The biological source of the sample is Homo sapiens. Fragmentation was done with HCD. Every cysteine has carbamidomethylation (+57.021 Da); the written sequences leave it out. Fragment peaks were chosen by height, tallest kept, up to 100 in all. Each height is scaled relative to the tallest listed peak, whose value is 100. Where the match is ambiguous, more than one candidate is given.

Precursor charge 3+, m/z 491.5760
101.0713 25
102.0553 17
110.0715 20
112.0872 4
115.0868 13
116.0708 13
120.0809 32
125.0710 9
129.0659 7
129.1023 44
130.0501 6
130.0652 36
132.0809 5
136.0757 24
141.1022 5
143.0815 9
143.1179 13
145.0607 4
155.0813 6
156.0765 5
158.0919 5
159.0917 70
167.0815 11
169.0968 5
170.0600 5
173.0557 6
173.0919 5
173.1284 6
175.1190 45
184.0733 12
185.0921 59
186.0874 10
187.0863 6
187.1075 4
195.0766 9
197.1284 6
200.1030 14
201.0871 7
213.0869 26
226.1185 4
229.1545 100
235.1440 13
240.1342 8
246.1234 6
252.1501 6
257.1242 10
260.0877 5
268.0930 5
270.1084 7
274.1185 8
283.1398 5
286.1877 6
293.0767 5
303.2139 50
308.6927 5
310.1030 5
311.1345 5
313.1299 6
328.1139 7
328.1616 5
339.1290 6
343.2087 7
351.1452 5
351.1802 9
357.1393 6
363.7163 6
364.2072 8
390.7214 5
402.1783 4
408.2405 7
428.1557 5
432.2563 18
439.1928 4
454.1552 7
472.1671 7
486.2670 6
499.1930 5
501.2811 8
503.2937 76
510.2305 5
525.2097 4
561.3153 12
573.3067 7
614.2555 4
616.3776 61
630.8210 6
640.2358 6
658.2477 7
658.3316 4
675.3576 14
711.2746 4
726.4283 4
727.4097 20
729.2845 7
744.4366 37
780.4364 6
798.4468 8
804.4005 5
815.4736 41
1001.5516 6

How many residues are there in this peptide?
13 residues long.

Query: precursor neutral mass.
Multiplying (m/z − 1.00728) by 3 gives a neutral mass of 1471.706 Da.

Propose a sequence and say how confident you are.
DPDGSWAQIAEKR
ID confidence: 98%
Other contenders: -

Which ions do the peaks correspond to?
| m/z | ion |
|---|---|
| 101.0713 | Q immonium |
| 102.0553 | E immonium |
| 112.0872 | R-NH3 immonium |
| 145.0607 | internal-GS |
| 158.0919 | y1-NH3 |
| 159.0917 | W immonium |
| 173.0557 | internal-DG |
| 173.0919 | internal-AE-CO |
| 175.1190 | y1 |
| 185.0921 | a2 |
| 195.0766 | b2-H2O |
| 200.1030 | internal-AQ |
| 201.0871 | internal-AE |
| 213.0869 | b2 |
| 246.1234 | internal-SW-CO |
| 252.1501 | y4²⁺ |
| 260.0877 | internal-DGS |
| 270.1084 | internal-PDG |
| 274.1185 | internal-SW |
| 286.1877 | y2-NH3 |
| 303.2139 | y2 |
| 308.6927 | y5²⁺ |
| 310.1030 | b3-H2O |
| 328.1139 | b3 |
| 357.1393 | internal-PDGS |
| 363.7163 | y6-H2O²⁺ |
| 364.2072 | y6-NH3²⁺ |
| 402.1783 | internal-GSWA |
| 408.2405 | y7²⁺ |
| 432.2563 | y3 |
| 454.1552 | b5-H2O |
| 472.1671 | b5 |
| 486.2670 | y4-NH3 |
| 501.2811 | y8²⁺ |
| 503.2937 | y4 |
| 573.3067 | y10²⁺ |
| 614.2555 | internal-PDGSWA |
| 616.3776 | y5 |
| 630.8210 | y11²⁺ |
| 640.2358 | b6-H2O |
| 658.2477 | b6 |
| 711.2746 | b7-H2O |
| 726.4283 | y6-H2O |
| 727.4097 | y6-NH3 |
| 729.2845 | b7 |
| 744.4366 | y6 |
| 798.4468 | y7-NH3 |
| 815.4736 | y7 |
| 1001.5516 | y8 |

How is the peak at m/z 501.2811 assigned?
The peak at m/z 501.2811 comes from y8²⁺, that is, the last 8 residues (WAQIAEKR), charge 2+.